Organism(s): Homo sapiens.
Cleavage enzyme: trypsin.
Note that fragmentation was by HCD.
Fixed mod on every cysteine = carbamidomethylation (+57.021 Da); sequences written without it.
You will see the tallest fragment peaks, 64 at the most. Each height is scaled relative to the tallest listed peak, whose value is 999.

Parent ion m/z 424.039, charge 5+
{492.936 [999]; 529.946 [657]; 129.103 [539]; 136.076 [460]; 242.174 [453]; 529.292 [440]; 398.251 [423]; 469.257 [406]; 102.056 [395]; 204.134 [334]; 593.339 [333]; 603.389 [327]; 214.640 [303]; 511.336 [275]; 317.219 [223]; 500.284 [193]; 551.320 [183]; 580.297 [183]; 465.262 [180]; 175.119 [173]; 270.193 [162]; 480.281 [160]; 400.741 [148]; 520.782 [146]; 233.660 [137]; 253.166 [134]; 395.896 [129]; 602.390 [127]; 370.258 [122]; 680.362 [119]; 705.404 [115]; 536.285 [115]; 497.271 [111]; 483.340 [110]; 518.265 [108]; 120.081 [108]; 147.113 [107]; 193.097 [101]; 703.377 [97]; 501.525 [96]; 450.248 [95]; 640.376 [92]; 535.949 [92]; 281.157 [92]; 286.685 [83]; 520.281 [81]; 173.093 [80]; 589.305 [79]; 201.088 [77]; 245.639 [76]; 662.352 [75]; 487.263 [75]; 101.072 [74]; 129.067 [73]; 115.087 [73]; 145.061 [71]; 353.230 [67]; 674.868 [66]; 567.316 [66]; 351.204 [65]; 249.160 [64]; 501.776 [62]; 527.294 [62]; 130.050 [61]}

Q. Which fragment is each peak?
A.
175.119 y1
286.685 y4(2+)
351.204 y5(2+)
400.741 y6(2+)
465.262 y7(2+)
529.292 y8(2+)
593.339 y9(2+)
395.896 y9(3+)
674.868 y10(2+)
450.248 y10(3+)
703.377 y11(2+)
469.257 y11(3+)
492.936 y12(3+)
535.949 y13(3+)
270.193 b2
398.251 b3
511.336 b4
640.376 b5
520.281 y8-18(2+)
520.782 y8-17(2+)
253.166 b2-17
370.258 a3
483.340 a4
129.067 int. AG
173.093 int. EA-28
201.088 int. EA
527.294 int. RQIE
101.072 imm. Q
102.056 imm. E
136.076 imm. Y
536.285 y13(3+) iso1

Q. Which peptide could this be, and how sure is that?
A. LRQIEAGYKQEVEQLRR, high, 99%

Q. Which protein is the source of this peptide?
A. Phosphatidylinositol-3,5-bisphosphate 3-phosphatase MTMR4 (MTMR4, Q9NYA4), residues 1025 to 1041.

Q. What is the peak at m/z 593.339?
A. What appears at m/z 593.339 is y9(2+), namely the last 9 residues (KQEVEQLRR), charge 2+.